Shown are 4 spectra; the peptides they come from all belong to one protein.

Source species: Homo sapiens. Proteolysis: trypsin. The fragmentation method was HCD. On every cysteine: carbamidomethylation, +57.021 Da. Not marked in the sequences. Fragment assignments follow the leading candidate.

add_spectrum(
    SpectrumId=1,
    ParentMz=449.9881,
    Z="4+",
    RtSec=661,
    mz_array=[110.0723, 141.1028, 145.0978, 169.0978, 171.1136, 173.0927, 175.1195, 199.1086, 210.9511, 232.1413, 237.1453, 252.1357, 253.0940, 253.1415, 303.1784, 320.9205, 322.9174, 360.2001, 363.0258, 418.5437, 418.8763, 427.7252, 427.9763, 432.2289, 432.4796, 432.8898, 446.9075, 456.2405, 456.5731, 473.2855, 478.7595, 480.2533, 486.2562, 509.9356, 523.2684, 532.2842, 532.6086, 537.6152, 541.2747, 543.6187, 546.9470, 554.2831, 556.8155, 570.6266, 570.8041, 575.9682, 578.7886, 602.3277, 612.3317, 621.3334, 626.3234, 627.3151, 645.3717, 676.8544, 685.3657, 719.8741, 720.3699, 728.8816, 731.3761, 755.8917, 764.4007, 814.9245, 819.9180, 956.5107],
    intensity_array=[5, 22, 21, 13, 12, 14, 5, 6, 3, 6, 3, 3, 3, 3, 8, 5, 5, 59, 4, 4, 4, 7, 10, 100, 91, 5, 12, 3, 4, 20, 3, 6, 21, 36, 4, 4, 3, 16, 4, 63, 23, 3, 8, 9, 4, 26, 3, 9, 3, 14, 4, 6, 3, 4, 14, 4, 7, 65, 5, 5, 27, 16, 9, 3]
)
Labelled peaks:
m/z 432.23: y16(4+)
m/z 432.48: y16(4+) 13C
m/z 728.88: y13(2+)
m/z 543.62: y15(3+)
m/z 360.20: y4
m/z 509.94: y14(3+)
m/z 764.40: y14(2+)
m/z 575.97: y16(3+)
m/z 141.10: a2
m/z 145.10: int TA-CO
m/z 486.26: y13(3+)
m/z 473.29: y5
m/z 814.92: y15(2+)
m/z 621.33: y11(2+)
m/z 173.09: int TA
m/z 685.37: y12(2+)
m/z 169.10: b2
m/z 171.11: int LG
m/z 602.33: y6
m/z 303.18: y3
m/z 556.82: y10(2+)
m/z 720.37: y13-NH3(2+)
m/z 232.14: y2
m/z 199.11: int PT
m/z 731.38: y7
m/z 175.12: y1
m/z 755.89: y14-NH3(2+)
m/z 676.85: y12-NH3(2+)
m/z 719.87: y13-H2O(2+)
m/z 478.76: y9(2+)
m/z 956.51: y9
m/z 252.14: b3-H2O
m/z 237.15: y5(2+)
m/z 612.33: y11-H2O(2+)
Top candidate: APTASQERPKEELGAGR - confident

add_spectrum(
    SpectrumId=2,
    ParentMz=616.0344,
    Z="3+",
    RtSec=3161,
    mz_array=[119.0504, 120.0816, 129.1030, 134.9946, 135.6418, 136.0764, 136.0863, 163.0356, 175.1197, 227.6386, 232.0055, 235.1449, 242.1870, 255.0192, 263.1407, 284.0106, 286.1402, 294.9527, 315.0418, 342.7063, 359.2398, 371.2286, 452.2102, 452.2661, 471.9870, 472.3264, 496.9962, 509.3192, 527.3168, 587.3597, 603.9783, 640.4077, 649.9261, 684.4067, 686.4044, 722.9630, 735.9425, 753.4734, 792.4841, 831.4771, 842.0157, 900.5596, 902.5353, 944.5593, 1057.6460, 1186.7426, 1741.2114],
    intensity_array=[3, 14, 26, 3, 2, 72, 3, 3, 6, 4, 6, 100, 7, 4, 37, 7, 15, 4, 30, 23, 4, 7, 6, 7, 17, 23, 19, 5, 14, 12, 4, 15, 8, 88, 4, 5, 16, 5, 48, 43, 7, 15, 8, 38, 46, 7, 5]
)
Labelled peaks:
m/z 235.14: a2
m/z 684.41: y6
m/z 136.08: Imm-Y
m/z 792.48: y14(2+)
m/z 1057.65: y9
m/z 831.48: y7
m/z 944.56: y8
m/z 263.14: b2
m/z 342.71: y6(2+)
m/z 472.33: y4
m/z 735.94: y13(2+)
m/z 286.14: int IGD
m/z 120.08: Imm-F
m/z 587.36: y5
m/z 902.54: b8
m/z 842.02: y15(2+)
m/z 242.19: int LK
m/z 175.12: y1
m/z 359.24: y3
Top candidate: YVIGDLKILFPDIIAR - confident

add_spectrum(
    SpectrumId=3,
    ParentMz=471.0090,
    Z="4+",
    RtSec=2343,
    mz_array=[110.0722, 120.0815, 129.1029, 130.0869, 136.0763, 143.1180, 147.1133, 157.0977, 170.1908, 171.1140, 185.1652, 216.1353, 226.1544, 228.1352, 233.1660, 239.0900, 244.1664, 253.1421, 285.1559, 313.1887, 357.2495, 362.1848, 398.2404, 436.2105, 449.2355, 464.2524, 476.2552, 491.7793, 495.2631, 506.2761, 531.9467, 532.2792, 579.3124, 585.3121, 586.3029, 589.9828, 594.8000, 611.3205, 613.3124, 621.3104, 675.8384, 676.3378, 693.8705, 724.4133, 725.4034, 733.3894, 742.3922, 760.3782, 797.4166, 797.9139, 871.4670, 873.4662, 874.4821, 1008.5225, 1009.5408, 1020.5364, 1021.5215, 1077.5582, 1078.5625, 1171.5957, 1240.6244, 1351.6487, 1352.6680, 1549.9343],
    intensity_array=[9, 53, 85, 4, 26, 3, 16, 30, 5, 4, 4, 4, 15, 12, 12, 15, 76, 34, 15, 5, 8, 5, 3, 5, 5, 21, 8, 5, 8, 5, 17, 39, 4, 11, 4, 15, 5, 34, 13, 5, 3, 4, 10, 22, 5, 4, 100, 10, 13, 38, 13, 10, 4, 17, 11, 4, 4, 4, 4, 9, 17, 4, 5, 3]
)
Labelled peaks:
m/z 742.39: y12(2+)
m/z 129.10: y1-H2O
m/z 244.17: y2
m/z 120.08: Imm-F
m/z 797.91: y13-NH3(2+)
m/z 611.32: y5
m/z 157.10: int GV
m/z 136.08: Imm-Y
m/z 724.41: y6
m/z 464.25: y4
m/z 1008.52: y8
m/z 147.11: y1
m/z 226.15: y2-H2O
m/z 589.98: y15(3+)
m/z 285.16: int GVQ
m/z 871.47: y7
m/z 613.31: int PSKYH
m/z 797.42: y13-H2O(2+)
m/z 228.14: int VQ
m/z 693.87: y11(2+)
m/z 760.38: int PSKYHF
m/z 110.07: Imm-H
m/z 1171.60: y9
m/z 495.26: y12(3+)
m/z 476.26: int PSKY
m/z 313.19: int PSK
m/z 733.39: y12-H2O(2+)
m/z 130.09: y1-NH3
m/z 579.31: b10(2+)
m/z 171.11: b2
m/z 586.30: y9(2+)
m/z 216.14: int SK
m/z 398.24: b4
m/z 143.12: a2
Top candidate: LGVQPSKYHFLFGYPK - confident

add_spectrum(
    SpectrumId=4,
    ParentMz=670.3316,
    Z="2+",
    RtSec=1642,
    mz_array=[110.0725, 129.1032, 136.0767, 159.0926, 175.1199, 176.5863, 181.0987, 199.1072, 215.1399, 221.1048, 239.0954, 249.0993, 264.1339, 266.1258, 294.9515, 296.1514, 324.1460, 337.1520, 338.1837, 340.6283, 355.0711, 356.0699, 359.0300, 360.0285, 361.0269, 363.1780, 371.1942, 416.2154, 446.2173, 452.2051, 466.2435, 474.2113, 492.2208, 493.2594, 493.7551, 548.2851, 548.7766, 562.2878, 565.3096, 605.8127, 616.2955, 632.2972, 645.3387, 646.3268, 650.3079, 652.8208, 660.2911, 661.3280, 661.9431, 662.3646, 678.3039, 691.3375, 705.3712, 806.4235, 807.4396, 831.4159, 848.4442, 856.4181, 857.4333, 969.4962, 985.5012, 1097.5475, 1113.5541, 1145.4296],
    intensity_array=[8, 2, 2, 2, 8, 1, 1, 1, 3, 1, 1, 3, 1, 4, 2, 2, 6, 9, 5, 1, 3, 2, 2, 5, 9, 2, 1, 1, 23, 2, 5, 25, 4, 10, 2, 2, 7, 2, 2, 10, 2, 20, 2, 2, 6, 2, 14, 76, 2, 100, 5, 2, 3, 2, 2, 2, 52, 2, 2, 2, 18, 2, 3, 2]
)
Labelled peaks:
m/z 662.36: y5
m/z 661.33: parent-H2O(2+)
m/z 848.44: y6
m/z 474.21: b4-H2O
m/z 985.50: y7
m/z 660.29: b5-H2O
m/z 493.26: y7(2+)
m/z 605.81: y9(2+)
m/z 337.15: b3-H2O
m/z 175.12: y1
m/z 110.07: Imm-H
m/z 548.78: y8-NH3(2+)
m/z 650.31: a5
m/z 324.15: int HW
m/z 678.30: b5
m/z 338.18: y2
m/z 466.24: y3
m/z 492.22: b4
m/z 266.13: int QH
m/z 1113.55: y8
m/z 296.15: int HW-CO
m/z 645.34: y5-NH3
m/z 831.42: y6-NH3
m/z 565.31: y4
m/z 856.42: b7-H2O
m/z 548.29: y4-NH3
m/z 136.08: Imm-Y
m/z 452.21: int QHW
m/z 363.18: int PQH
m/z 159.09: Imm-W
m/z 416.22: y6-NH3(2+)
m/z 199.11: a2
Top candidate: EPQHWPVQYR - confident

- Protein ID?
  Melanoma-associated antigen F1 (MAGEF1, Q9HAY2).

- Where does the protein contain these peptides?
  APTASQERPKEELGAGR (29-45), YVIGDLKILFPDIIAR (105-120), LGVQPSKYHFLFGYPK (196-211), EPQHWPVQYR (265-274).

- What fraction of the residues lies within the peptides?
  Coverage 19% (59/307 residues).